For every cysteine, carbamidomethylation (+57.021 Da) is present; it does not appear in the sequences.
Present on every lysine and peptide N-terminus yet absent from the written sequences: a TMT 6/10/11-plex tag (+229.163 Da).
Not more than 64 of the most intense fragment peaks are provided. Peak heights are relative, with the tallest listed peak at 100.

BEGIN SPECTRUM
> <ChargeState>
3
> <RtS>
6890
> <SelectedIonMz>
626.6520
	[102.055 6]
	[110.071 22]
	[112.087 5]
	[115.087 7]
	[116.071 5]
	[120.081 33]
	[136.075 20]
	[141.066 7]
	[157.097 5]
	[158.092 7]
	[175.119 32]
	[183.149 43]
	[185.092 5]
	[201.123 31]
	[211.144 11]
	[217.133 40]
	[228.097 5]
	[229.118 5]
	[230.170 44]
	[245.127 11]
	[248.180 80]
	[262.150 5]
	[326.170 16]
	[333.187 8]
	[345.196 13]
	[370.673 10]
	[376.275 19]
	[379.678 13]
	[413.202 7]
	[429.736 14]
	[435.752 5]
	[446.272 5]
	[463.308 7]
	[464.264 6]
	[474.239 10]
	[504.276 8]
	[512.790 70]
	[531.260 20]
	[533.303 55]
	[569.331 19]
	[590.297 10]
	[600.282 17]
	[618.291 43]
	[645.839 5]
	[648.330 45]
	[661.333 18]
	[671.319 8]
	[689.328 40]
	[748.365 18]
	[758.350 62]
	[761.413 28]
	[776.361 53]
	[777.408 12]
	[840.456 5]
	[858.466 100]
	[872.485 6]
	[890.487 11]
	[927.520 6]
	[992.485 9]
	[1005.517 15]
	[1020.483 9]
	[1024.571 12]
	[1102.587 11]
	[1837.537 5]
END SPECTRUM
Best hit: DEGSASPFPLDSLASR
Probability: 0.99
Could also be: nothing close
Elemental formula: C78[13C]4H129N20[15N]O29
Calculated monoisotopic mass: 1876.9370 Da
Error: -1.5 ppm
Explained intensity: 68%
Bonds covered: 14 of 15
Species: Mus musculus
Measured neutral mass: 1876.934 Da
Residues the ladder does not order: P7-F8
Labelled peaks: 858.466 y_8 | 758.350 b_6-H2O | 533.303 y_5 | 776.361 b_6 | 648.330 y_6 | 230.170 cleaved tag | 618.291 b_4 | 183.149 PL-CO internal | 689.328 b_5 | 120.081 F immonium | 175.119 y_1 | 201.123 SL internal | 761.413 y_7 | 531.260 b_3 | 748.365 a_6 | 661.333 a_5 | 600.282 b_4-H2O | 326.170 PLD internal | 429.736 y_8++ | 345.196 b_1 | 1102.587 y_10 | 211.144 PL internal | 245.127 y_2-NH3 | 474.239 b_2 | 590.297 a_4 | 992.485 a_8 | 1020.483 b_8 | 671.319 b_5-H2O | 333.187 y_3 | 413.202 PLDS internal | 158.092 y_1-NH3 | 102.055 E immonium | 185.092 SP internal | 840.456 y_8-H2O | 262.150 y_2 | 446.272 y_4 | 157.097 SP-CO internal | 112.087 R-NH3 immonium | 229.118 LD internal

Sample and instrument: Sample organism: Mus musculus. Sample details: material: primary lung fibroblasts; tmt channels: control, hypoosmotic, hyperosmotic, low temperature, high temperature (duplicates) mixed in one run. The protease used was trypsin. Precursors were fragmented using HCD; instrument: Q Exactive.